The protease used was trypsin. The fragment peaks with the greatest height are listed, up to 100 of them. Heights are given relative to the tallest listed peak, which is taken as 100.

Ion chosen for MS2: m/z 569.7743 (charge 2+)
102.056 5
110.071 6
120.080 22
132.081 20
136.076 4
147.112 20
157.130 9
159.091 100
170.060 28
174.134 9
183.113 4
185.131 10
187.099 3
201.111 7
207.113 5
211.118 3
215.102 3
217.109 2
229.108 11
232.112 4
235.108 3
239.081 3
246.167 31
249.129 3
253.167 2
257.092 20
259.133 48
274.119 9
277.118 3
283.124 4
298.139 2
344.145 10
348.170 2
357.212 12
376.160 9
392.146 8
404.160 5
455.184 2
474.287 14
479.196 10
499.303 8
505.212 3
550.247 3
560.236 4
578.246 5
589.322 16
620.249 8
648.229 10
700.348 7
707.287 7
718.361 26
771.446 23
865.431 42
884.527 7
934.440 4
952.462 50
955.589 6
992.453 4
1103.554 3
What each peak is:
147.11,y1
474.29,y4
589.32,y5
718.36,y6
865.43,y7
952.46,y8
274.12,b2
992.45,b8
357.21,y3-H2O
700.35,y6-H2O
934.44,y8-H2O
207.11,int(SF-CO)
215.10,int(DV)
235.11,int(SF)
277.12,int(FE)
344.15,int(EDV)
392.15,int(FED)
102.06,imm. E
120.08,imm. F
159.09,imm. W
First choice: WSFEDVEVK (prob. 99%)
Molecular formula: C53H75N11O17
Intensity explained: 51%
Backbone bonds with an ion: 6 of 8